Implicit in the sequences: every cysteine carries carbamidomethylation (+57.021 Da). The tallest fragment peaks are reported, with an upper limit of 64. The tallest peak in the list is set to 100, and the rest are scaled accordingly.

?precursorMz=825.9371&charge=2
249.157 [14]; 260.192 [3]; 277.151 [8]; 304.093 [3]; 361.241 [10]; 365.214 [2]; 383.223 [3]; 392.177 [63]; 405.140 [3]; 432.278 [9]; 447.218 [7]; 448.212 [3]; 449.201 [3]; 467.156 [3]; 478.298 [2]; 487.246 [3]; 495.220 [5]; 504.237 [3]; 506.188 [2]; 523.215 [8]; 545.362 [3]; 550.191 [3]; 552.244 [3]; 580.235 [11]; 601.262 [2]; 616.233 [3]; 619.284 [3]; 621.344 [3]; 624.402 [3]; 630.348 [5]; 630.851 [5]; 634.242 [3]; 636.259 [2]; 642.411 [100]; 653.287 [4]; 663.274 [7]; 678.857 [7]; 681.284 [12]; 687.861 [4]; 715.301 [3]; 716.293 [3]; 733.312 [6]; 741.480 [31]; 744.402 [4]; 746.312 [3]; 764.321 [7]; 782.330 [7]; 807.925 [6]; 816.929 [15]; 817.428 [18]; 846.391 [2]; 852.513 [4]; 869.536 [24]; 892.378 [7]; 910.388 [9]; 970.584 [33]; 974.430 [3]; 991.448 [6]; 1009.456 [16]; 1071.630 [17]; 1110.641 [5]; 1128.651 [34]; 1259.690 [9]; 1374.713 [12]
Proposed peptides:
1. YLDMGTTQVPLATLK, confident, 99%
Modifications: none | Explained intensity: 89% | Bonds covered: 13 of 14 | Observed mass: 1649.860 Da
Annotated peaks:
249.157	a2
260.192	y2
277.151	b2
304.093	internal DMG
361.241	y3
383.223	internal PLAT
392.177	b3
405.140	internal DMGT
432.278	y4
495.220	a4
523.215	b4
545.362	y5
552.244	a5
580.235	b5
621.344	y12-H2O++
624.402	y6-H2O
630.348	y12++
630.851	y12++ M+1
642.411	y6
653.287	a6
663.274	b6-H2O
678.857	y13-H2O++
681.284	b6
687.861	y13++
741.480	y7
744.402	y14++
764.321	b7-H2O
782.330	b7
816.929	precursor-H2O++
817.428	precursor-H2O++ M+1
852.513	y8-NH3
869.536	y8
892.378	b8-H2O
910.388	b8
970.584	y9
991.448	b9-H2O
1009.456	b9
1071.630	y10
1110.641	y11-H2O
1128.651	y11
1259.690	y12
1374.713	y13

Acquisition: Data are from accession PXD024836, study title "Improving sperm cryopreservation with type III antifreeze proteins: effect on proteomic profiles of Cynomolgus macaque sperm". Proteolysis was carried out with trypsin. Tandem mass spectra were obtained on timsTOF Pro.